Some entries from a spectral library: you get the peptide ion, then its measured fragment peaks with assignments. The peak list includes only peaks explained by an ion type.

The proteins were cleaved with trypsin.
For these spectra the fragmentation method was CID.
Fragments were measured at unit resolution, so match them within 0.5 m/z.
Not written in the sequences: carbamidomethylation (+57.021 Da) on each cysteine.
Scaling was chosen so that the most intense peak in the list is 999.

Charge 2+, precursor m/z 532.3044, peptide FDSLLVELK
"260.03","46" "y2"
"263.09","251" "b2"
"350.08","63" "b3"
"371.18","58" "y3-H2O"
"389.14","140" "y3"
"390.14","45" "y3 isotope"
"445.21","142" "b4-H2O"
"488.18","200" "y4"
"489.20","88" "y4 isotope"
"523.34","999" "p-H2O(2+)"
"576.24","52" "b5"
"601.31","270" "y5"
"602.19","76" "y5 isotope"
"657.24","25" "b6-H2O"
"675.26","71" "b6"
"801.35","559" "y7"
"802.38","226" "y7 isotope"
"917.36","51" "b8"
Est. probability: 0.99

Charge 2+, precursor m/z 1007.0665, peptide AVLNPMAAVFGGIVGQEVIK
"673.31","999" "y6"
"674.40","279" "y6 isotope"
"768.21","511" "b8"
"772.35","667" "y7"
"773.34","266" "y7 isotope"
"865.37","251" "y17(2+)"
"867.27","608" "b9"
"885.45","447" "y8"
"886.33","197" "y8 isotope"
"942.42","476" "y9"
"943.38","261" "y9 isotope"
"999.43","321" "y10"
"1071.43","301" "b11"
"1072.44","205" "b11 isotope"
"1146.50","992" "y11"
"1241.51","240" "b13"
"1245.49","536" "y12"
"1246.46","285" "y12 isotope"
"1316.55","234" "y13"
"1317.66","198" "y13 isotope"
"1340.63","349" "b14"
"1341.53","267" "b14 isotope"
Est. probability: 0.99